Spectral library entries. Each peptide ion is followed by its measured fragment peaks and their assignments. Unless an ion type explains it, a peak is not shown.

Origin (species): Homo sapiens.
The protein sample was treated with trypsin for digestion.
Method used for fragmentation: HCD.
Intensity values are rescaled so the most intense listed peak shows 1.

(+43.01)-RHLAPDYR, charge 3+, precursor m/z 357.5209
(110.072,0.07) [H immonium]
(136.076,0.09) [Y immonium]
(158.093,0.07) [y1-17]
(169.090,0.12) [b2^2]
(175.119,0.21) [y1]
(200.114,0.15) [b1]
(213.087,0.07) [internal PD]
(225.632,0.10) [b3^2]
(275.634,0.20) [y4^2]
(309.179,0.08) [a2]
(320.146,0.21) [b2-17]
(321.153,0.10) [y2-17]
(337.173,0.68) [b2]
(338.182,1.00) [y2]
(422.261,0.04) [a3]
(433.231,0.06) [b3-17]
(450.254,0.12) [b3]
(453.210,0.15) [y3]
(521.294,0.04) [b4]
(533.233,0.03) [y4-17]
(550.261,0.21) [y4]
(621.298,0.04) [y5]
Confidence in the match: high